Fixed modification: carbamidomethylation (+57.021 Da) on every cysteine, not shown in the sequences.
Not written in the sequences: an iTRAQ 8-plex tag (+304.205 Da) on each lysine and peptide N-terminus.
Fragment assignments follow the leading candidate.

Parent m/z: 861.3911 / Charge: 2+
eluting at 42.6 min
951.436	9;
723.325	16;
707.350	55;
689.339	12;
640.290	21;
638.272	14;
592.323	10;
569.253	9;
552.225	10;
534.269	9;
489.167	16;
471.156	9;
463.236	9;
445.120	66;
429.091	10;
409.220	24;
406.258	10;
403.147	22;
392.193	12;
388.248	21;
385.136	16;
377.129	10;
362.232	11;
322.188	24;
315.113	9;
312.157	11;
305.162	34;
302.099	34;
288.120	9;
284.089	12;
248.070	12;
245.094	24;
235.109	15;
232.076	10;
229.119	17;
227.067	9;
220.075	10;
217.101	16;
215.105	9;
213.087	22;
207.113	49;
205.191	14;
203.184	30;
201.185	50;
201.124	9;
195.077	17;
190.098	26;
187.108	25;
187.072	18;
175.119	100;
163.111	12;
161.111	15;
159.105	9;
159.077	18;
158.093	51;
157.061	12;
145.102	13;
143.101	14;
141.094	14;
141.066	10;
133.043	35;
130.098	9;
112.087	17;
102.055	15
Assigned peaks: [(175.119, "y1+"), (322.188, "y2+"), (409.220, "y3+"), (569.253, "y4+"), (640.290, "y5+"), (406.258, "b1+"), (592.323, "b3+"), (707.350, "b4+"), (158.093, "y1-NH3+"), (305.162, "y2-NH3+"), (392.193, "y3-NH3+"), (552.225, "y4-NH3+"), (723.325, "y6-CH4SO+"), (951.436, "y8-CH4SO+"), (689.339, "b4-H2O+"), (284.089, "int GED-H2O"), (302.099, "int GED"), (102.055, "E immonium"), (112.087, "R-NH3 immonium"), (133.043, "C(cam) immonium")]
Candidate: TGEDVEM(ox)ACSFR
Probability correct: 99%
Other contenders: none in contention
Elemental formula: C63[13C]7H112N19[15N]O26S2; Backbone bonds with an ion: 8 of 11; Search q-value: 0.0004; Observed mass: 1720.768 Da

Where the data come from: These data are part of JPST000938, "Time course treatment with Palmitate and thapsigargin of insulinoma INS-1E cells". The sample was sourced from Rattus rattus. Experimental condition: material: INS-1E insulinoma cells; strain: INS-1E. enzyme=trypsin. Instrument used: LTQ Orbitrap Velos. Fragmentation used: HCD.